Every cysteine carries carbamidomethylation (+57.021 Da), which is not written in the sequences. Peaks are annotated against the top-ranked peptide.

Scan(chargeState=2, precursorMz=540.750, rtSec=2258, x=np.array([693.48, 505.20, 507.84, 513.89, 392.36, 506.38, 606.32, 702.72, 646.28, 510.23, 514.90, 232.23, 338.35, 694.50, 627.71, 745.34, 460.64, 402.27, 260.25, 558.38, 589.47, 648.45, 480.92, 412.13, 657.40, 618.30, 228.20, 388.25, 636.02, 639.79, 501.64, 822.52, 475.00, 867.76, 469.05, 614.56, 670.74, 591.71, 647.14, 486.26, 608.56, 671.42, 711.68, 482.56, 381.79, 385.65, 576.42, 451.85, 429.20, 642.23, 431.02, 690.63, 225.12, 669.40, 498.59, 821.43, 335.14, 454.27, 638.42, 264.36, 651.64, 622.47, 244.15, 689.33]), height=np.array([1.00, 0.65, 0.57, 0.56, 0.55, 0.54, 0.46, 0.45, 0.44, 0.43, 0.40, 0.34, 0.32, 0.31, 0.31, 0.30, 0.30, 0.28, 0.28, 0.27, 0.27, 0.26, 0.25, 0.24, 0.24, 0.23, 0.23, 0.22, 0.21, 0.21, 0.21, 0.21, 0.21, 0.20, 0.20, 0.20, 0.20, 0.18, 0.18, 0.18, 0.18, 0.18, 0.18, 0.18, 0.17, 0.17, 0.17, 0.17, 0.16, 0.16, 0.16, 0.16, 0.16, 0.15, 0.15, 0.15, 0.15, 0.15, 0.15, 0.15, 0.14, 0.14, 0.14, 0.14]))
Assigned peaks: {"y(3)": 392.36, "y(4)": 505.20, "y(5)": 606.32, "y(6)": 693.48, "y(7)": 821.43, "b(2)": 260.25, "b(3)": 388.25, "b(5)": 576.42, "b(6)": 689.33, "b(5)-H2O": 558.38, "b(6)-H2O": 671.42, "y(2) or a(2)": 232.23, "y(6) isotope": 694.50}
Candidates, best first:
1) CVQSTLCGR, probability 99%
Molecular formula: C41H73N15O15S2; Explained intensity: 28%; Cleavages seen: 5 of 8; Measured neutral mass: 1079.485 Da; Termini: one end was not made by the enzyme

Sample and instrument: Organism of origin: Sus scrofa domesticus. The sample: strain: Pietrain; material: ejaculated spermatozoa; health: mature fertile; fraction: gel band 19; extract: SDS extraction, SDS-PAGE in-gel tryptic digest. The peptides come from proteins digested with trypsin. Instrument: LTQ Orbitrap Velos; fragmentation: CID. MS2 resolution: low (0.5 m/z tolerance).